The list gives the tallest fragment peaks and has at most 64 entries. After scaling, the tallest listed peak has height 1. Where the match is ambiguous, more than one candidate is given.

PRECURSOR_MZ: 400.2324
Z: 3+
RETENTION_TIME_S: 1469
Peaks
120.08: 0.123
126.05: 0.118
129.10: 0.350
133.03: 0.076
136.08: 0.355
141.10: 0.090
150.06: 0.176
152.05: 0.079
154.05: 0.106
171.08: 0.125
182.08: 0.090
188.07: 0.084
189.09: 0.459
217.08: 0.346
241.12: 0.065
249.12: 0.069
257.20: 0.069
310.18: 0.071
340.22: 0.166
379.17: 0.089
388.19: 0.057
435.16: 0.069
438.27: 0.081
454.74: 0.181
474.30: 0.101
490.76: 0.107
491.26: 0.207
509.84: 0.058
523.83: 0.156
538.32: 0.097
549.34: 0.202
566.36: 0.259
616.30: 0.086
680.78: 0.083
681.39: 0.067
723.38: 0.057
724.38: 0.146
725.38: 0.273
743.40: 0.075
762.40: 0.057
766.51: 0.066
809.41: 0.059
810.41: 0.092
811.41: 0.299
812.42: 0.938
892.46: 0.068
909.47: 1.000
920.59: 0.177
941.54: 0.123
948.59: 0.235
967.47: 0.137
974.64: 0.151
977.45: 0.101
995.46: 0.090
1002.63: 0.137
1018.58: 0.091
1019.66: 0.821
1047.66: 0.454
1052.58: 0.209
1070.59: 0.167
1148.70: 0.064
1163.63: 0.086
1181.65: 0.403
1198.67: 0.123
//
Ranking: {"KEFLDKKKY": "99%"}
Mods: none | From protein: Mitotic checkpoint serine/threonine-protein kinase BUB1 (BUB1, O43683) | Location: 54-62 | Protein's organism: Homo sapiens | Measured neutral mass: 1197.675 Da
Peak assignments:
182.08  y1
310.18  y2
438.27  y3
566.36  y4
681.39  y5
941.54  y7
1070.59  y8
549.34  y4-NH3
1052.58  y8-H2O
241.12  b2-NH3
388.19  b3-NH3
616.30  b5-NH3
743.40  b6-H2O
1198.67  prec
120.08  imm F
136.08  imm Y

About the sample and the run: Taxon: Homo sapiens. Experimental condition: strain: C8166; material: T cell line cells; treatment: uninfected; extract: HLA class I-bound peptides (W6/32 immunoprecipitation). No protease was used to prepare these peptides. Instrument: Orbitrap Fusion Lumos.